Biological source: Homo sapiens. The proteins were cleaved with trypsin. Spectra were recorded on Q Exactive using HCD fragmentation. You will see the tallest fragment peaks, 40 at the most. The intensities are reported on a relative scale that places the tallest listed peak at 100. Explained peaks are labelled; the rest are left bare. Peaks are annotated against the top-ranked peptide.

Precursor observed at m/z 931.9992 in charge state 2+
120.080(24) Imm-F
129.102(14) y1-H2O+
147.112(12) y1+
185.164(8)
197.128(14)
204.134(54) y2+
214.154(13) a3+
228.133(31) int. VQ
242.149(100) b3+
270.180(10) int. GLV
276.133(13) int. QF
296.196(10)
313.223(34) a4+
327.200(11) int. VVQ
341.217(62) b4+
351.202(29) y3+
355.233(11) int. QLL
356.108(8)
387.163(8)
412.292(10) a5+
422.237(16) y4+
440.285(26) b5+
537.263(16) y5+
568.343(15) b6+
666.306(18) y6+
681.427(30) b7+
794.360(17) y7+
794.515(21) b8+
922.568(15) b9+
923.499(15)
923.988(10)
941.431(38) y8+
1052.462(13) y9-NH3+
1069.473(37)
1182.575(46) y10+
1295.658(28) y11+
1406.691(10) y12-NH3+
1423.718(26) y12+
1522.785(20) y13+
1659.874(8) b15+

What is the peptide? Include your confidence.
AGLVVQLLQFQEDAFGK
Assignment confidence: firm, 99%

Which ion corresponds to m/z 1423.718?
m/z 1423.718: y12+, the last 12 residues (QLLQFQEDAFGK), charge 1+.

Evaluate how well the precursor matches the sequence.
The computed m/z is 932.0042; the error is therefore -5.3 ppm.